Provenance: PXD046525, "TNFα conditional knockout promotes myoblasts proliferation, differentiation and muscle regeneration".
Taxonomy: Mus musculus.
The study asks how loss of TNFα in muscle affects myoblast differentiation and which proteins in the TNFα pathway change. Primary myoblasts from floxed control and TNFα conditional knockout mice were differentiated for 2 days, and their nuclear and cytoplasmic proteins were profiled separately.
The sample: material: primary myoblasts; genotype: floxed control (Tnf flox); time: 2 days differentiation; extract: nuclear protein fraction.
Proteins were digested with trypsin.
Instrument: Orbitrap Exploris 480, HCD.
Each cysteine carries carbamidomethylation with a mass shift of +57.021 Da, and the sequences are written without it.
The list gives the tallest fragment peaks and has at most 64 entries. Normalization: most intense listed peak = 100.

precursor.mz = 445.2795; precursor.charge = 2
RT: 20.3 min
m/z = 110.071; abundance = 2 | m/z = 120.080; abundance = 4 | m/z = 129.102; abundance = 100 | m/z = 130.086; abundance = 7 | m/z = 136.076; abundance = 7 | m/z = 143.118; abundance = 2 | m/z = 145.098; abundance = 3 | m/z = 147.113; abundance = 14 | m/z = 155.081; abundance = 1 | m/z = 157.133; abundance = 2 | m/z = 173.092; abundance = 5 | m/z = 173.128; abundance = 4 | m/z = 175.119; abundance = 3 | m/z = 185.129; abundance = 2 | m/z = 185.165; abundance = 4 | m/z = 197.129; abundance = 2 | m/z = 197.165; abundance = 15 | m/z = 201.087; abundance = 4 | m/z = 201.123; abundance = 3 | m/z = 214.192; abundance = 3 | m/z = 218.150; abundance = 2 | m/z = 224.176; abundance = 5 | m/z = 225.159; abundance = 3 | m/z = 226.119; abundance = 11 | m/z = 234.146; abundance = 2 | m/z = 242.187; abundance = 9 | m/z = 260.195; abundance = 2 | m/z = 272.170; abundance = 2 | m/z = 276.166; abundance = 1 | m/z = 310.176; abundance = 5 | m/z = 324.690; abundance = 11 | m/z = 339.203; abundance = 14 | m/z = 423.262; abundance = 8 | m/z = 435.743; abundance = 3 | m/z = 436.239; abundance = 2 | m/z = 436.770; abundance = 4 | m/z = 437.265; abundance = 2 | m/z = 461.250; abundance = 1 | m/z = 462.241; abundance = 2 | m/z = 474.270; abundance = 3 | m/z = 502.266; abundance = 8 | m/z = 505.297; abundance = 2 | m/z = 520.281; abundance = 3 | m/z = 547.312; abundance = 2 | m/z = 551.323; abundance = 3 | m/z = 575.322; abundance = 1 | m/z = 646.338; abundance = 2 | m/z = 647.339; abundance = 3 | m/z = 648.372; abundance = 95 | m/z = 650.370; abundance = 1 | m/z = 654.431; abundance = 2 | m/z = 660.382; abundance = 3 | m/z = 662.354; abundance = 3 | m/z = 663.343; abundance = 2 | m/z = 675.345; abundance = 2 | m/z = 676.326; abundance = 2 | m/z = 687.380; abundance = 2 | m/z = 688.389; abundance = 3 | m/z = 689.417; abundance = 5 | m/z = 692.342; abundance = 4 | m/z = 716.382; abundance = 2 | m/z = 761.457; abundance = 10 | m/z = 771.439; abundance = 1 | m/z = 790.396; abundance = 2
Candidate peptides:
1. KIPQLYK 0.99
Modified residues: none
Chemical formula: C43H72N10O10
Theoretical neutral mass: 888.5433 Da
Matched intensity: 72%
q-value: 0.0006
Species: Mus musculus
Measured neutral mass: 888.544 Da
What each peak is: 129.102 y1-H2O, 130.086 y1-NH3, 136.076 imm Y, 147.113 y1, 214.192 a2, 224.176 b2-H2O, 225.159 b2-NH3, 226.119 int. PQ, 242.187 b2, 276.166 y4++, 310.176 y2, 324.690 y5++, 339.203 int. IPQ, 423.262 y3, 436.770 precursor-NH3++, 502.266 int. PQLY, 551.323 y4, 648.372 y5, 761.457 y6